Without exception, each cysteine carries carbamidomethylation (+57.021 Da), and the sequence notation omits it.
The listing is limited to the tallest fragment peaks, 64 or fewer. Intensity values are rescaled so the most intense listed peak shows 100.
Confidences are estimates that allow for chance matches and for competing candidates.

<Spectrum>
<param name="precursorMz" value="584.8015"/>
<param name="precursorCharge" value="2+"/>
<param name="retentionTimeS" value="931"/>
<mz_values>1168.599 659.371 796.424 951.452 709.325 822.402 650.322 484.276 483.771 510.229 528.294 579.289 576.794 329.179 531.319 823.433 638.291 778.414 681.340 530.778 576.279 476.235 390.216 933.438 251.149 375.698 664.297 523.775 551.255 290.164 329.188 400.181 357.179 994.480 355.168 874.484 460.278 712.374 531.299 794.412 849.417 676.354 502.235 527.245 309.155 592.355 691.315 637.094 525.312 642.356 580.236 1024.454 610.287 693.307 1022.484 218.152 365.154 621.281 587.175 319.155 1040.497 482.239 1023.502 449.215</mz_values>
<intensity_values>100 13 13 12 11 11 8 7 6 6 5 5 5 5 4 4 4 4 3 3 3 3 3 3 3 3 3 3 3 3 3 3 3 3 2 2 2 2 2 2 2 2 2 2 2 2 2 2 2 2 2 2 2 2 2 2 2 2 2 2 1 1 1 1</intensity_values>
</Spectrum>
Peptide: SDGLHQAIEAK
Confidence: 99%
Not ruled out: n/a
Modified residues: none
Chemical formula: C49H81N15O18
Theoretical neutral mass: 1167.5884 Da
Matched intensity: 68%
Cleavages seen: 8 of 10
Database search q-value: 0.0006
Organism: Flavobacterium johnsoniae
Specificity: one end was not made by the enzyme
Order taken from the database: S1-D2, G3-L4
Ion assignments:
m/z 1168.60: p
m/z 659.37: y6
m/z 796.42: y7
m/z 951.45: b9
m/z 709.33: b7
m/z 822.40: b8
m/z 484.28: y9²⁺ M+1
m/z 483.77: y9²⁺
m/z 510.23: b5
m/z 329.18: y3-H2O
m/z 531.32: y5
m/z 638.29: b6
m/z 778.41: y7-H2O
m/z 576.28: p-NH3²⁺
m/z 476.24: b9²⁺
m/z 933.44: b9-H2O
m/z 355.17: b7²⁺
m/z 460.28: y4
m/z 794.41: a8
m/z 691.32: b7-H2O
m/z 642.36: y6-NH3
m/z 1022.48: b10
m/z 218.15: y2
m/z 482.24: a5

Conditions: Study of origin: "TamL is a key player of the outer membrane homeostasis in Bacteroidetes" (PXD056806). The sample was obtained from Flavobacterium johnsoniae. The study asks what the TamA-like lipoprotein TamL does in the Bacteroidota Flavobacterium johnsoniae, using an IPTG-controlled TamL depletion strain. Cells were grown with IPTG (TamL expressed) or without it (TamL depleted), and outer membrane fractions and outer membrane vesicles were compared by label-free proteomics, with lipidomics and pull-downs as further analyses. Recorded for this sample: medium: CYE medium. The proteins were cleaved with trypsin. Spectra from timsTOF Pro.